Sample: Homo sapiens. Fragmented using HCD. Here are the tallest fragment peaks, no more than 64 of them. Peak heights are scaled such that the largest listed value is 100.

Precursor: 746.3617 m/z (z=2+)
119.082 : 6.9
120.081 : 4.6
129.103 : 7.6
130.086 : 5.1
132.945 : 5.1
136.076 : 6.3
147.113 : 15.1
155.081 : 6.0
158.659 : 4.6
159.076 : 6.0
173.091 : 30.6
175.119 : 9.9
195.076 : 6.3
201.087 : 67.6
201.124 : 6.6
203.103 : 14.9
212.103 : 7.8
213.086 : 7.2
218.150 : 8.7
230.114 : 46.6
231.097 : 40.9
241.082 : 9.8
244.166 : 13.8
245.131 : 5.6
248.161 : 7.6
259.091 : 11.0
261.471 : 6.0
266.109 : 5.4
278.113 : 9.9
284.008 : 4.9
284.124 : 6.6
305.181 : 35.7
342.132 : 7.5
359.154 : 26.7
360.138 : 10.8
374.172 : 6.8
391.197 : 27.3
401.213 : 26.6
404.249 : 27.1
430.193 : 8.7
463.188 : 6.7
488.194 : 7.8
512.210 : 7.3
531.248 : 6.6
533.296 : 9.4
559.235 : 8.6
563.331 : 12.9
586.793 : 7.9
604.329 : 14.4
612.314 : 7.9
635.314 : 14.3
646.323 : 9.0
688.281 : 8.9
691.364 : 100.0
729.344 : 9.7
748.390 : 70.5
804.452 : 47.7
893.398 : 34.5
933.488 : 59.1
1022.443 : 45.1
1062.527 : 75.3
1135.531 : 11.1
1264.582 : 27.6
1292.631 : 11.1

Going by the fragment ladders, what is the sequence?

The precursor ion at m/z 746.3617 carries charge 2+, so its neutral mass is 1490.709 Da.

Reading the y ions from the C-terminus, with water plus a proton (19.018) as the start:
y1 147.113: +128.095 = K
y2 218.150: +71.037 = A
y3 305.181: +87.031 = S
y4 404.249: +99.068 = V
y5 533.296: +129.047 = E
y6 604.329: +71.033 = A
y7 691.364: +87.035 = S
y8 804.452: +113.088 = L/I
y9 933.488: +129.036 = E
y10 1062.527: +129.039 = E
What remains between the final y ion and the whole peptide (MH+)? 429.19 = a stretch of undetermined residues

b ions in order from the N-terminus, measured from a proton (1.007):
b2 201.087: +200.080 = a mass that would fit A + E
b4 430.193: +229.106 = a mass that would fit Q + T
b5 559.235: +129.042 = E
b6 688.281: +129.046 = E

What the steps support is (200.080 Da)(229.106 Da)EELSAEVSAK; they leave the rest open. Any L could be I.

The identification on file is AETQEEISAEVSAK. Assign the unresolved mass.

AE accounts for the 200.080 gap (calc. 200.080).
TQ accounts for the 229.106 gap (calc. 229.106).
Calculated mass 1490.710 Da; observed 1490.709 Da.

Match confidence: high, 99%
Peak labels: 129.103 -> y1-H2O, 130.086 -> y1-NH3, 147.113 -> y1, 159.076 -> SA internal, 173.091 -> a2, 201.087 -> b2, 201.124 -> y2-NH3, 203.103 -> ET-CO internal, 212.103 -> TQ-H2O internal, 213.086 -> ET-H2O internal, 218.150 -> y2, 230.114 -> TQ internal, 231.097 -> ET internal, 241.082 -> EE-H2O internal, 259.091 -> EE internal, 284.124 -> b3-H2O, 305.181 -> y3, 359.154 -> ETQ internal, 404.249 -> y4, 430.193 -> b4, 533.296 -> y5, 559.235 -> b5, 586.793 -> y11-H2O++, 604.329 -> y6, 646.323 -> y12++, 688.281 -> b6, 691.364 -> y7, 804.452 -> y8, 933.488 -> y9, 1062.527 -> y10